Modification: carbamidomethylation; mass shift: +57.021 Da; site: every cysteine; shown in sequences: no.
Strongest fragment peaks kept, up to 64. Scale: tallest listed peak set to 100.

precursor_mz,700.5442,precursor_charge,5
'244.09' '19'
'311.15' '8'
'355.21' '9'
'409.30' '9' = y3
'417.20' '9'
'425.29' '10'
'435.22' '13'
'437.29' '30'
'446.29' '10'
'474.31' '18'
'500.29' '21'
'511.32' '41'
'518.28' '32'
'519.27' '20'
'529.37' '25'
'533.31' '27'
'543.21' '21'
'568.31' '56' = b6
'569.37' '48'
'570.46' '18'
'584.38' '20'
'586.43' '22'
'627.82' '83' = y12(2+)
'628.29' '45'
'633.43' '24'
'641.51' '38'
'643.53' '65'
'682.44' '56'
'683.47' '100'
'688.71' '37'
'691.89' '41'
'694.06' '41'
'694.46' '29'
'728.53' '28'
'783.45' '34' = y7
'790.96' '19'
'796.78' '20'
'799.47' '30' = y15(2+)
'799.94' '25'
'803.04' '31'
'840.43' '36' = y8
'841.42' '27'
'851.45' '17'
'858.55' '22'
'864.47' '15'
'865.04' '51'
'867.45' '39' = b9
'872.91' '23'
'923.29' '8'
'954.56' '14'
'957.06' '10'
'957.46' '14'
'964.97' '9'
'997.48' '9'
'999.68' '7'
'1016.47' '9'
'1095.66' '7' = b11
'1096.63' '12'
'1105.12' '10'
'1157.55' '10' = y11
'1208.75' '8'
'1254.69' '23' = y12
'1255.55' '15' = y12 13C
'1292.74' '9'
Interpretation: VSPLGNPAMPMPVPMPTLAMVLPGMEGMATAMMK (fairly high, 90%)
Calculated mass: 3497.6819 Da
Error: +0.8 ppm
Bonds covered: 9 of 33
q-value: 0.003
Observed mass: 3497.685 Da
Residues whose order the peaks leave open: V1-N6, P7-M9, P10-M11, P12-A19, M20-L22, G24-E26, M28-A31, M32-K34

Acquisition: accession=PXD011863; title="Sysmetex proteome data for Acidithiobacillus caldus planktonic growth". Origin (species): Acidithiobacillus caldus. Recorded for this sample: material: planktonic cells. Proteins were cut into peptides with trypsin. Instrument | LTQ Orbitrap Elite. Fragments were measured at unit resolution, so match them within 0.5 m/z.